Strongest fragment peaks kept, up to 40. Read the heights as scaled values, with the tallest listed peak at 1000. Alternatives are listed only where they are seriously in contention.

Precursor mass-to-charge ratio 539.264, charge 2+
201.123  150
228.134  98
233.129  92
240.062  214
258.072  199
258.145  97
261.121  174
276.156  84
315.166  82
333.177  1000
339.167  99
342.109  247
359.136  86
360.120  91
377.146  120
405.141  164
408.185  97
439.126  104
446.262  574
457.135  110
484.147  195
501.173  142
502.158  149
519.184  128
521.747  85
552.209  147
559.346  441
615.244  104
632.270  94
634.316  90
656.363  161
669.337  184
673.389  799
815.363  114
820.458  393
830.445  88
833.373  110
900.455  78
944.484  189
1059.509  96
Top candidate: [Formyl]-DNFNLLGEK
Estimated probability: 75%
Observed mass: 1076.513 Da
Fragment matches:
- int. NL, 228.13
- b2-H2O, 240.06
- b2, 258.07
- y2-H2O, 258.15
- y2, 276.16
- y3-H2O, 315.17
- y3, 333.18
- a3, 377.15
- b3, 405.14
- y4, 446.26
- b4-H2O, 501.17
- b4-NH3, 502.16
- b4, 519.18
- y5, 559.35
- b5-NH3, 615.24
- b5, 632.27
- y6-NH3, 656.36
- y6, 673.39
- y7, 820.46

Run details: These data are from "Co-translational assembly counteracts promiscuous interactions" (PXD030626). Sample source (organism): Saccharomyces cerevisiae. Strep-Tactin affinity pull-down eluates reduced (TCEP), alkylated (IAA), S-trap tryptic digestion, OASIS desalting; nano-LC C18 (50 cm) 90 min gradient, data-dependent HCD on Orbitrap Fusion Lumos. Conditions of this sample: material: affinity pull-down eluate. Digestion: trypsin. The measurements were made on Orbitrap Fusion Lumos. These are deconvoluted peaks, so an ion of higher charge, the precursor included, can appear at its 1+ m/z.